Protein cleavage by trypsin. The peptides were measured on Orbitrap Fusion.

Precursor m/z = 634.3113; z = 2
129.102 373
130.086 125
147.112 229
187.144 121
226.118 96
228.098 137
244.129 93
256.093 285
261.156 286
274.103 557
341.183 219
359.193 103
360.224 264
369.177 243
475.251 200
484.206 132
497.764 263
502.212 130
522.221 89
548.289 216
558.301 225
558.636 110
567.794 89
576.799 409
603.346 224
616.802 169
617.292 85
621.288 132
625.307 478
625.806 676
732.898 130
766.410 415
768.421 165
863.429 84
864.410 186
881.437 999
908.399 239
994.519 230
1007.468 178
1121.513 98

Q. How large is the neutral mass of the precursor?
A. Mass (neutral) 1266.608 Da, computed as (m/z − 1.00728) × 2.

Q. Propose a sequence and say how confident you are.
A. N[Deamidated]GTIDYKDVNK [high, 99%]

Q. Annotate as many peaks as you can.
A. 129.102 -> y_1-H2O; 130.086 -> y_1-NH3; 147.112 -> y_1; 244.129 -> y_2-NH3; 256.093 -> b_3-H2O; 261.156 -> y_2; 274.103 -> b_3; 360.224 -> y_3; 369.177 -> b_4-H2O; 475.251 -> y_4; 484.206 -> b_5-H2O; 497.764 -> y_8++; 502.212 -> b_5; 522.221 -> int DYKD; 548.289 -> y_9++; 567.794 -> y_10-H2O++; 576.799 -> y_10++; 603.346 -> y_5; 625.307 -> p-H2O++; 625.806 -> p-H2O++ M+1; 766.410 -> y_6; 863.429 -> y_7-H2O; 864.410 -> y_7-NH3; 881.437 -> y_7; 908.399 -> b_8; 994.519 -> y_8; 1007.468 -> b_9; 1121.513 -> b_10